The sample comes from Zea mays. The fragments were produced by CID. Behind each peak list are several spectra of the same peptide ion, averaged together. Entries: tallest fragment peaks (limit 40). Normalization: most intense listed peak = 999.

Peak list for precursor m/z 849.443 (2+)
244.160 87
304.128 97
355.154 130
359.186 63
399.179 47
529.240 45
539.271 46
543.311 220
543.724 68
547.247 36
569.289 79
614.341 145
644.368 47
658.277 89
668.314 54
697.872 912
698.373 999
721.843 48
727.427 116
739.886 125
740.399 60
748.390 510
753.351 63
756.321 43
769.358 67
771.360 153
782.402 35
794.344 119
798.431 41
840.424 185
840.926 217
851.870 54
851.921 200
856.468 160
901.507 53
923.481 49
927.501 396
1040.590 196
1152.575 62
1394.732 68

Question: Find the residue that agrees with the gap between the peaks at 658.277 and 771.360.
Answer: They sit 113.083 apart, and that matches leucine or isoleucine (L/I) (residue mass 113.084).

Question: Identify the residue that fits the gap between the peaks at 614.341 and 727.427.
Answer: The interval measures 113.086 and matches leucine or isoleucine (L/I), residue mass 113.084.

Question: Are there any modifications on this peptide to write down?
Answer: None to report.

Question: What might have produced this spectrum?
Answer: AMTPEQLAELAAIDPK [99%]

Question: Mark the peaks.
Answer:
  244.160 y2
  359.186 y3
  543.311 y5
  614.341 y6
  727.427 y7
  856.468 y8
  927.501 y9
  1040.590 y10
  1394.732 y13
  697.872 y13 2+
  748.390 y14 2+
  304.128 b3
  658.277 b6
  771.360 b7
  739.886 y14-NH3 2+
  753.351 b7-H2O
  840.424 parent-H2O 2+
  840.926 parent-NH3 2+
  355.154 internal-PEQ
  539.271 internal-PEQLA
  668.314 internal-PEQLAE
  698.373 y13 2+ isotope
  740.399 y14-NH3 2+ isotope

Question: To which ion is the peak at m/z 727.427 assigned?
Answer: Peak at m/z 727.427, assigned y7: the last 7 residues (LAAIDPK), charge 1+.

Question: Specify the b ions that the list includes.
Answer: b3, b6 and b7.